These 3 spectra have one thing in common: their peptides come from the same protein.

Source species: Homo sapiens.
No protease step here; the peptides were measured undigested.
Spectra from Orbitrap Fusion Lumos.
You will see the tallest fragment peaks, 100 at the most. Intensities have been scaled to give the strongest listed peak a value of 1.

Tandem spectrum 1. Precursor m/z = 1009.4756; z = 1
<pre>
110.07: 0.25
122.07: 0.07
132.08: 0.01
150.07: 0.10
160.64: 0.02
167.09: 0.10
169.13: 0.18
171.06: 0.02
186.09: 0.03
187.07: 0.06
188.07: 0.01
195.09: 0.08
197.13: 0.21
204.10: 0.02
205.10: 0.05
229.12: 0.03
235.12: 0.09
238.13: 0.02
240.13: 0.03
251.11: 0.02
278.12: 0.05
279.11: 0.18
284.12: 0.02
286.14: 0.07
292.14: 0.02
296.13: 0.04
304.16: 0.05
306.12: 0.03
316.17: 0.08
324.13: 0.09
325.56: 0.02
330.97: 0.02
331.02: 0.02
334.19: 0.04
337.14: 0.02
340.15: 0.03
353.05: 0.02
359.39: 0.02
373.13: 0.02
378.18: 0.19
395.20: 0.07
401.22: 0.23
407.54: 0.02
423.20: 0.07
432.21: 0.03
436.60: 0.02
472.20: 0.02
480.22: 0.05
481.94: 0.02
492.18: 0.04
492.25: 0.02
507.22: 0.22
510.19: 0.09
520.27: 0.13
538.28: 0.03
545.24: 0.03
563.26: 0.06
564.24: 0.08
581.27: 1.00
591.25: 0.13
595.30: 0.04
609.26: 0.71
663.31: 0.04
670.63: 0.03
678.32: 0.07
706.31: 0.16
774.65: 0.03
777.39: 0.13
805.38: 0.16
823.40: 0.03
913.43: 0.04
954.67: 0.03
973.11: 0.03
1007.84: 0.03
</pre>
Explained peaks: 205.10 (y1); 304.16 (y2); 401.22 (y3); 538.28 (y4); 595.30 (y5); 823.40 (y7); 187.07 (b2); 286.14 (b3); 472.20 (b5); 609.26 (b6); 706.31 (b7); 805.38 (b8); 520.27 (y4-H2O); 591.25 (b6-H2O); 581.27 (a6); 678.32 (a7); 777.39 (a8); 292.14 (int. GHP); 306.12 (int. EGH-H2O); 324.13 (int. EGH); 334.19 (int. HPV); 423.20 (int. VEGH); 110.07 (Imm-H)
Peptide candidates:
- GEVEGHPVW	firm, 99%

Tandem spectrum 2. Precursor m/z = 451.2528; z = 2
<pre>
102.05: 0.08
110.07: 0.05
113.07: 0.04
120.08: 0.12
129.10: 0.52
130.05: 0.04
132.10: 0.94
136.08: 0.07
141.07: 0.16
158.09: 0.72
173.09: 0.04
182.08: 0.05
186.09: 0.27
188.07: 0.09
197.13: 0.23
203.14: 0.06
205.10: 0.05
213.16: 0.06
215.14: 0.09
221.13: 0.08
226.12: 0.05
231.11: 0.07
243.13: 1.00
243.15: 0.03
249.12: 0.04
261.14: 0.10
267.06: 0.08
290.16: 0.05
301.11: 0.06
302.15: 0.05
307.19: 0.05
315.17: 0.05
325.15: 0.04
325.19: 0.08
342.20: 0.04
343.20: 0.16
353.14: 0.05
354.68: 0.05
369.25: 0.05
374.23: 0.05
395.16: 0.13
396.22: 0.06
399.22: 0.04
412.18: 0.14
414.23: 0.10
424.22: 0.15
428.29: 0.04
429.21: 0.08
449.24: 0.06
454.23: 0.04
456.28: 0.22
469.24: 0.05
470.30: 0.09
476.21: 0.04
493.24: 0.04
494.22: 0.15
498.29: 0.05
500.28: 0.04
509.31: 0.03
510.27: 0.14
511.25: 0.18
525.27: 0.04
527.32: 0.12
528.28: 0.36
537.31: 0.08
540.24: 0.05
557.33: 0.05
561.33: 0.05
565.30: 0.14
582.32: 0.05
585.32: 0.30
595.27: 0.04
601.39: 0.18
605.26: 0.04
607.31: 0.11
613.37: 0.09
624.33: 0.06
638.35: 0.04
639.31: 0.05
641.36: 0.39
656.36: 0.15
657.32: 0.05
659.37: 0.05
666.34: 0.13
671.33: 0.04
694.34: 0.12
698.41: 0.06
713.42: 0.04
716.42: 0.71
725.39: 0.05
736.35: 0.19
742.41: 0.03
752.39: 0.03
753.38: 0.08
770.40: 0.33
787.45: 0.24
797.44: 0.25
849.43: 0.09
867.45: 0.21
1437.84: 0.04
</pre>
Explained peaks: 132.10 (y1); 261.14 (y2); 374.23 (y3); 601.39 (y5); 716.42 (y6); 787.45 (y7); 186.09 (b2); 301.11 (b3); 429.21 (b4); 528.28 (b5); 641.36 (b6); 770.40 (b7); 243.13 (y2-H2O); 698.41 (y6-H2O); 412.18 (b4-NH3); 510.27 (b5-H2O); 511.25 (b5-NH3); 624.33 (b6-NH3); 752.39 (b7-H2O); 753.38 (b7-NH3); 158.09 (a2); 500.28 (a5); 613.37 (a6); 213.16 (int. VL); 315.17 (int. ADK); 342.20 (int. VLE); 343.20 (int. DKV); 414.23 (int. ADKV); 456.28 (int. DKVL); 470.30 (int. KVLE); 102.05 (Imm-E)
Peptide candidates:
- NADKVLEL	firm, 99%

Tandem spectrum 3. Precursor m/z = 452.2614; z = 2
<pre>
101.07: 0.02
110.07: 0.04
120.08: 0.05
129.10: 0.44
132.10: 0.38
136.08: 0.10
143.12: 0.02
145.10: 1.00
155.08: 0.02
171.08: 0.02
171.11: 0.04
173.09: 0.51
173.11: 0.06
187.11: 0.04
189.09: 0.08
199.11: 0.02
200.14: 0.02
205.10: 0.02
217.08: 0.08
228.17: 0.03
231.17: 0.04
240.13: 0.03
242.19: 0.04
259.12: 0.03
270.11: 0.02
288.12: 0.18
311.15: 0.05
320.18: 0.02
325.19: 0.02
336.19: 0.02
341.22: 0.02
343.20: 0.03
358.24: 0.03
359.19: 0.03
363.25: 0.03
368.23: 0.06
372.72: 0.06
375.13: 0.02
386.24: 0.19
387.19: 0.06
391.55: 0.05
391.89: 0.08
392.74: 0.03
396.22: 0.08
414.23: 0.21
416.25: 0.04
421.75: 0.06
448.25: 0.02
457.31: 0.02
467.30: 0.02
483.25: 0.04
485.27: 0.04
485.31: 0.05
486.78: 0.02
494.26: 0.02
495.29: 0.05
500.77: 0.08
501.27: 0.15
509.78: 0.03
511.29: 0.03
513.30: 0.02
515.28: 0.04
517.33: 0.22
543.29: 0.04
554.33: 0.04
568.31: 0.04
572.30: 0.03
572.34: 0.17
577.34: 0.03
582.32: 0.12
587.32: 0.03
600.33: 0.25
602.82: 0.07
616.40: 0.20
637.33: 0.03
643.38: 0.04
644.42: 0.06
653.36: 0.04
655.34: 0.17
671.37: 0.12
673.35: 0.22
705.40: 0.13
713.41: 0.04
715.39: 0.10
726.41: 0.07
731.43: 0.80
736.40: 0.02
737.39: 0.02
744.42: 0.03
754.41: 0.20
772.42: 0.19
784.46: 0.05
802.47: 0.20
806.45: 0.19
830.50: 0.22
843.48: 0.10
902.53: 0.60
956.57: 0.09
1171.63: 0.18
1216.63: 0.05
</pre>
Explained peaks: 132.10 (y1); 231.17 (y2); 517.33 (y5); 616.40 (y6); 731.43 (y7); 802.47 (y8); 173.09 (b2); 288.12 (b3); 387.19 (b4); 515.28 (b5); 673.35 (b7); 772.42 (b8); 713.41 (y7-H2O); 155.08 (b2-H2O); 270.11 (b3-H2O); 568.31 (b6-H2O); 655.34 (b7-H2O); 754.41 (b8-H2O); 145.10 (a2); 359.19 (a4); 744.42 (a8); 187.11 (int. SV); 200.14 (int. KA); 228.17 (int. VK); 343.20 (int. DVK); 386.24 (int. VKAS); 414.23 (int. ADVK)
Peptide candidates:
- TADVKASVL	firm, 99%

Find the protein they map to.
Nuclear pore complex protein Nup93 (NUP93, Q8N1F7).

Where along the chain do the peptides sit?
TADVKASVL (55-63), GEVEGHPVW (311-319), NADKVLEL (634-641).

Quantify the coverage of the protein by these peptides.
In residues: 26 of 819, or 3%.